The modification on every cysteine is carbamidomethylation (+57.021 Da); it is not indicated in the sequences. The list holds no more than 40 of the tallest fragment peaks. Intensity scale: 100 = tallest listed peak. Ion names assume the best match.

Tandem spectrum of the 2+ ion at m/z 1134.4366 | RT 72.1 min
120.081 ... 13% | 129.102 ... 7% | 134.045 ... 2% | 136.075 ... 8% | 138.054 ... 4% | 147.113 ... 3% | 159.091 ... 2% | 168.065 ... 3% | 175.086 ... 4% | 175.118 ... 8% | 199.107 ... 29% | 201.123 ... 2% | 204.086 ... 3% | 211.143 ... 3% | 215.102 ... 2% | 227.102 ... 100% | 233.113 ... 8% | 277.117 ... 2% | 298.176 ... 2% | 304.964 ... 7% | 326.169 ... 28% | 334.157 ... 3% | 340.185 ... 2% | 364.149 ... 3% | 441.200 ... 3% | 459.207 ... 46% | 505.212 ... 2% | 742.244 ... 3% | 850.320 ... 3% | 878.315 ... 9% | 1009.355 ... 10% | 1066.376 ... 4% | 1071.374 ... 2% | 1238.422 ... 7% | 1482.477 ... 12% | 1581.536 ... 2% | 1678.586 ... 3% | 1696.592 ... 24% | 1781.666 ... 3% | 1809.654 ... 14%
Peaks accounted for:
mz,ion
134.045,y1 +D
233.113,y2 +V
459.207,y4 +PE
364.149,b3 +FSE
878.315,b7
1009.355,b8 +M
1066.376,b9 +G
1238.422,b11 +GD
1696.592,b15
215.102,y2-H2O
441.200,y4-H2O
1678.586,b15-H2O
850.320,a7
199.107,int PE-CO
211.143,int LP
227.102,int PE
326.169,int DLP
340.185,int LPE
120.081,imm. F
Peptide candidates: {"FSEMMDHMGGDEDVDLPEVD": "high, 98%"}
Calculated mass: 2266.8705 Da | Intensity explained: 75% | Taxon: Mus musculus | Measured neutral mass: 2266.859 Da

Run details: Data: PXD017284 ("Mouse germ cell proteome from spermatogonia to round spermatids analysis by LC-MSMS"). The sample comes from Mus musculus. The enzyme used for digestion was trypsin. Measured on Q Exactive HF (HCD).